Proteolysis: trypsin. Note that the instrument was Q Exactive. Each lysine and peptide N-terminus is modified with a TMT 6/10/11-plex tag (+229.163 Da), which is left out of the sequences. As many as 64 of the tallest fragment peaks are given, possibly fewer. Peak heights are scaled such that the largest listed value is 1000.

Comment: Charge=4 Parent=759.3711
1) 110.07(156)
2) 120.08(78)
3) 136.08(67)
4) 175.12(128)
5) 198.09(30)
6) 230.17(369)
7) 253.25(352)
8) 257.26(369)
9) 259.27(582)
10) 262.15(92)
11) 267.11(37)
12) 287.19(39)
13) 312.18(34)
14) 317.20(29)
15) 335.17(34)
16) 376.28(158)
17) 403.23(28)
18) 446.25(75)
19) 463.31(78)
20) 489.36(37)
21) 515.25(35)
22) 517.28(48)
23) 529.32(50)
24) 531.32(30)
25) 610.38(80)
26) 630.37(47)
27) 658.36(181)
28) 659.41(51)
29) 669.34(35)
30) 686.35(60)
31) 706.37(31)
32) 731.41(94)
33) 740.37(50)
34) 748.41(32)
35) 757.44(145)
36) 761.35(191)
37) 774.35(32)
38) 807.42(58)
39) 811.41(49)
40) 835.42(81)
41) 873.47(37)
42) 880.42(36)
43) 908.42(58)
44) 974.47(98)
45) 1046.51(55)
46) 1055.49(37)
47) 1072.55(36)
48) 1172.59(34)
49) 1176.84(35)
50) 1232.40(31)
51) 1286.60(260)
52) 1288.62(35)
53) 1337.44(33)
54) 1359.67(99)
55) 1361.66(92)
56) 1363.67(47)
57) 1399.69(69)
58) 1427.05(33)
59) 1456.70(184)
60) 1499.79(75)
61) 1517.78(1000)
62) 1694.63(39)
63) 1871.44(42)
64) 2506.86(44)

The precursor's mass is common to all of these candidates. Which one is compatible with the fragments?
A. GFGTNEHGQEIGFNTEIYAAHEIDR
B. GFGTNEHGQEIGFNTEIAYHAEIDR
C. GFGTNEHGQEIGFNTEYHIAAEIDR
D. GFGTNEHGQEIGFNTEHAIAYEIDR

It's A: GFGTNEHGQEIGFNTEIYAAHEIDR.

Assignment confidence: 0.99
Assigned peaks: y1 at 175.12; y3 at 403.23; y5 2+ at 335.17; y6 at 740.37; y7 at 811.41; y8 at 974.47; b1 at 287.19; b5 at 706.37; b6 at 835.42; b8 2+ at 515.25; b10 at 1286.60; b11 at 1399.69; b12 at 1456.70; a6 at 807.42; immonium H at 110.07; immonium F at 120.08; immonium Y at 136.08; cleaved tag at 230.17
Probable co-eluting peptide: SEAEDFFSK (2+, m/z 759.40): y1 at 376.28; b2 at 446.25; y2 at 463.31; b3 at 517.28; y3 at 610.38; y4 at 757.44; b5 at 761.35; b6 at 908.42; b7 at 1055.49; y7 at 1072.55